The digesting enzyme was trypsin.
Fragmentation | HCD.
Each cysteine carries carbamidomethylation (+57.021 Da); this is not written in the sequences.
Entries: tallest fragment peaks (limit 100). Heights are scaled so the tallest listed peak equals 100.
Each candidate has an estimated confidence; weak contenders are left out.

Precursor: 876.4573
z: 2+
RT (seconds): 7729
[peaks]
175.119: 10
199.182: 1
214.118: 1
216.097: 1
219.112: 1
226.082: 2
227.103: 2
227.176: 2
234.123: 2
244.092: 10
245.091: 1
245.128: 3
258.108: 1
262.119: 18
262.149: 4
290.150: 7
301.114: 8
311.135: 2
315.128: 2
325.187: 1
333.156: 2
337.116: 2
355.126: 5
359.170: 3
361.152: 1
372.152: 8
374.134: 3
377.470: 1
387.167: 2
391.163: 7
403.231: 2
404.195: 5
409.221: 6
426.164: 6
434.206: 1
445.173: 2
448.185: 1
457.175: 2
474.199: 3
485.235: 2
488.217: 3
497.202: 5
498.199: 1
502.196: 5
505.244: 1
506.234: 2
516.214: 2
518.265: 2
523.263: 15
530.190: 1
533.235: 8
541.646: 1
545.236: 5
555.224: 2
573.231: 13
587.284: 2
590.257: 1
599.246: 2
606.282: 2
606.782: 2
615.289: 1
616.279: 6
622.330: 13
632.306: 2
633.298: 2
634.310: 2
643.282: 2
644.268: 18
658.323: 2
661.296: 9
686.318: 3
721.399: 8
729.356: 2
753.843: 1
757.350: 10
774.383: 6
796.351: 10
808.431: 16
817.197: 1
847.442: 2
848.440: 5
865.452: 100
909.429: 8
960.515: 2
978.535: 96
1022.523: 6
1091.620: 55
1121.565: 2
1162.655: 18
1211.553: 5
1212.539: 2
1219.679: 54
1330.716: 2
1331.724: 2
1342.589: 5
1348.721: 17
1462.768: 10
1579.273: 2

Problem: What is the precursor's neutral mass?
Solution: Computed: 1750.900 Da. Method: (m/z − 1.00728) × 2.

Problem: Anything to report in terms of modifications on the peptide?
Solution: None to report.

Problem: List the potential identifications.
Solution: AAFNEGAILGSVVNFSR
Probability: 99%

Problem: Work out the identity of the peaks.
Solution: 175.119 = y1, 262.149 = y2, 409.221 = y3, 523.263 = y4, 622.330 = y5, 721.399 = y6, 808.431 = y7, 865.452 = y8, 978.535 = y9, 1091.620 = y10, 1162.655 = y11, 1219.679 = y12, 1348.721 = y13, 1462.768 = y14, 290.150 = b3, 404.195 = b4, 533.235 = b5, 590.257 = b6, 661.296 = b7, 774.383 = b8, 245.128 = y2-17, 506.234 = y4-17, 847.442 = y8-18, 1330.716 = y13-18, 387.167 = b4-17, 516.214 = b5-17, 573.231 = b6-17, 643.282 = b7-18, 644.268 = b7-17, 757.350 = b8-17, 505.244 = a5, 633.298 = a7, 214.118 = internal VN, 216.097 = internal NE-28, 219.112 = internal AF, 226.082 = internal NE-18, 234.123 = internal FN-28, 244.092 = internal NE, 258.108 = internal EGA, 262.119 = internal FN, 301.114 = internal NEG, 333.156 = internal AFN, 372.152 = internal NEGA, 391.163 = internal FNE, 448.185 = internal FNEG, 1331.724 = y13-18 iso1
Likely also present: LLSNHLESSDDMYVIIYDDLDR/3 at m/z 876.08, with 227.176 = b2, 403.231 = y3, 796.351 = y6, 909.429 = y7, 1211.553 = b11, 1342.589 = b12